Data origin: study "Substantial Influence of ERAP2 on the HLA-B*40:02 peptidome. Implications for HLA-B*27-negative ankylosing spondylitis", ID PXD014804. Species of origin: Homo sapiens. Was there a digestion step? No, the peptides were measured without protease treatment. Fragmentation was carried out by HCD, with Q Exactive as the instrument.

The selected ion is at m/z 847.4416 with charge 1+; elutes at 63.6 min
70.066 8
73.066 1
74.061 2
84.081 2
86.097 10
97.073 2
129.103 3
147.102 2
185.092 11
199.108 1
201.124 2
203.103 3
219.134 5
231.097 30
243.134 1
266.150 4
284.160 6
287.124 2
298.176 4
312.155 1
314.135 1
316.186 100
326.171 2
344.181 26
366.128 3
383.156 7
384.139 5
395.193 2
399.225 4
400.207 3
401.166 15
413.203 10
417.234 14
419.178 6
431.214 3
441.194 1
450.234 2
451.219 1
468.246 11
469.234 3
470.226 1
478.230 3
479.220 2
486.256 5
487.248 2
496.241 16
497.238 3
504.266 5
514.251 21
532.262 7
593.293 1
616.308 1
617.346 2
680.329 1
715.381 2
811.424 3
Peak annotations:
219.134: y2 +SL
316.186: y3 +P
417.234: y4 +T
504.266: y5 +S
617.346: y6 +I
231.097: b2 +TE
344.181: b3 +I
431.214: b4 +S
532.262: b5 +T
201.124: y2-H2O
298.176: y3-H2O
399.225: y4-H2O
486.256: y5-H2O
413.203: b4-H2O
514.251: b5-H2O
74.061: a1
203.103: a2
185.092: int(PS)
199.108: int(TP)
243.134: int(EI)
70.066: imm(P)
86.097: imm(L/I)
Likeliest peptide: TEISTPSL 99%
Theoretical neutral mass: 846.4335 Da; Error: +1.0 ppm; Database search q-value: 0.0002; Protein: TLR adapter interacting with SLC15A4 on the lysosome (TASL, Q9HAI6); Location: 284-291; Organism: Homo sapiens; Observed mass: 846.434 Da; Residues whose order the peaks leave open: T1-E2, S7-L8